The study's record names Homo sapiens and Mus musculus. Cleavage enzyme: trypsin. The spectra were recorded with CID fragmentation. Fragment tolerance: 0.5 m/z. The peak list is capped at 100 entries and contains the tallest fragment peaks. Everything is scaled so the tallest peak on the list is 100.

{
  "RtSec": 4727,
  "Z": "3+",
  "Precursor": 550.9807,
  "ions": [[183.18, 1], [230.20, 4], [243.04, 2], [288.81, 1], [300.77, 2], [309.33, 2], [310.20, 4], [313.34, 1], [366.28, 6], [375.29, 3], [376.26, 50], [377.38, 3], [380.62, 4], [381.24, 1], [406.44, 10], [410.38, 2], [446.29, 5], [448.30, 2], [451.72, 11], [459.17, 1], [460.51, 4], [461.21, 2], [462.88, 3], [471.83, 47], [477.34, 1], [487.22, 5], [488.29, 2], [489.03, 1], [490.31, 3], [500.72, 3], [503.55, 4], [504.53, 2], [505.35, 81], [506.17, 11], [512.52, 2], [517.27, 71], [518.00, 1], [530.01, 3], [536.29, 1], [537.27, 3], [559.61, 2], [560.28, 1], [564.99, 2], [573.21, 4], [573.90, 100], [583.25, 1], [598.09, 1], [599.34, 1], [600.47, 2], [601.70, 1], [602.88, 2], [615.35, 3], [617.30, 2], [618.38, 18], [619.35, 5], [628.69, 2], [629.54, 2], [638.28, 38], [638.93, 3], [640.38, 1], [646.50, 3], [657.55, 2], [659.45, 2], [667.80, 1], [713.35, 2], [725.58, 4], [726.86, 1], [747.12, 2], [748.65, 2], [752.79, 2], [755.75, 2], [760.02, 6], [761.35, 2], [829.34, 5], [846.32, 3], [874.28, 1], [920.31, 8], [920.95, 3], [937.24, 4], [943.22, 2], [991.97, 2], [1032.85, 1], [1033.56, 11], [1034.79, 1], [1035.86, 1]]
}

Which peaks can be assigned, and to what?
- y(1)+, 376.26
- y(2)+, 505.35
- y(3)+, 618.38
- y(4)++, 366.28
- y(5)++, 446.29
- b(6)+, 920.31
- b(7)+, 1033.56
- b(7)++, 517.27
- b(8)++, 573.90
- b(9)++, 638.28
- b(6)-H2O++, 451.72
- y(1)+ isotope, 377.38
- y(2)+ isotope, 506.17
- y(3)+ isotope, 619.35

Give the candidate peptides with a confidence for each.
[TMT6plex]-ATAWTC[Carbamidomethyl]LLEK[TMT6plex], 99%

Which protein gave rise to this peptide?
Ran-binding protein 3 (Ranbp3, Q9CT10, Mus musculus), residues 303 to 312.

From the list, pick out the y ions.
y1, y2, y3, y4 and y5.

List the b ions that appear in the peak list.
b6, b7, b8 and b9.